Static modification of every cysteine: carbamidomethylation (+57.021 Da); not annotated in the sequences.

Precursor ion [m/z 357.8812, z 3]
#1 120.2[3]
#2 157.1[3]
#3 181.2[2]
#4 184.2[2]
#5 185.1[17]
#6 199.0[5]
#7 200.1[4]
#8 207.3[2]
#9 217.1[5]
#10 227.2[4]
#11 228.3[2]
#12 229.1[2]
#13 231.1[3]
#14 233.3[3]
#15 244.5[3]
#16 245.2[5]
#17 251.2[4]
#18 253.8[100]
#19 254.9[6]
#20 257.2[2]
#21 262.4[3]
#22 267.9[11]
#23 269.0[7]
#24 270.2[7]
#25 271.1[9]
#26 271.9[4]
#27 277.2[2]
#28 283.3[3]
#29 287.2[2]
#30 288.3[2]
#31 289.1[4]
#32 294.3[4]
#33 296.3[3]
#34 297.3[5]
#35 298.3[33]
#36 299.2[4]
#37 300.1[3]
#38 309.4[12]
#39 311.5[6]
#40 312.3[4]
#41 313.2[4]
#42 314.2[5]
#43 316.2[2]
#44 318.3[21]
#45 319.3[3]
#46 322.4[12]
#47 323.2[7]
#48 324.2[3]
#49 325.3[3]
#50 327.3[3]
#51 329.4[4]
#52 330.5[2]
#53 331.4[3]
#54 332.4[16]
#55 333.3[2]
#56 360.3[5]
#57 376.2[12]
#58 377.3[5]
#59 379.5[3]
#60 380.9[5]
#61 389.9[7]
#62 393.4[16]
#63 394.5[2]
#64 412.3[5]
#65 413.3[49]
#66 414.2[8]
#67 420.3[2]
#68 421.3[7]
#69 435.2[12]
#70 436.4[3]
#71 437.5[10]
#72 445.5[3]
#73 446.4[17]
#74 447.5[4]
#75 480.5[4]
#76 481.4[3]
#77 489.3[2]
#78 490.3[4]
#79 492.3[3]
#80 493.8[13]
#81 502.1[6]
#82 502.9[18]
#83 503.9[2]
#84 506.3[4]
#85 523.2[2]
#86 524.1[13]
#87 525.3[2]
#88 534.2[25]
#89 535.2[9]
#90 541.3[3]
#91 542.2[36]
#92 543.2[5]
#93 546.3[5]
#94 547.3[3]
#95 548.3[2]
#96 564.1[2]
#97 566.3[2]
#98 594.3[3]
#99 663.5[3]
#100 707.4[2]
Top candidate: ALHLVEDLR(+6) (0.85)
PTMs: a heavy SILAC label on R9
Chemical formula: C41[13C]6H80N14O14
Calculated mass: 1070.6180 Da
Bond coverage: 6 of 8
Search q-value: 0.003
Organism: Homo sapiens
Neutral mass: 1070.622 Da
What each peak is: y1 181.2, b2 185.1, b5(2+) 267.9, b6(2+) 332.4, y6(2+) 376.2, b4 435.2, b8-H2O(2+) 437.5, b8(2+) 446.4, b5 534.2, b5 iso1 535.2

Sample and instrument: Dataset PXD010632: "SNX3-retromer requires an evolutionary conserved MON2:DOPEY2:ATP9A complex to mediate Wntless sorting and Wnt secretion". The biological material was derived from Homo sapiens. Sample details: strain: RPE-1; material: cell lysate; extract: GFP nanotrap immunoprecipitation; silac channels: GFP (light), GFP-SNX3 (medium), GFP-SNX12 (heavy). The peptides come from proteins digested with trypsin. Acquired on LTQ Orbitrap Velos with CID. Low-resolution MS/MS; allow 0.5 m/z on fragment masses.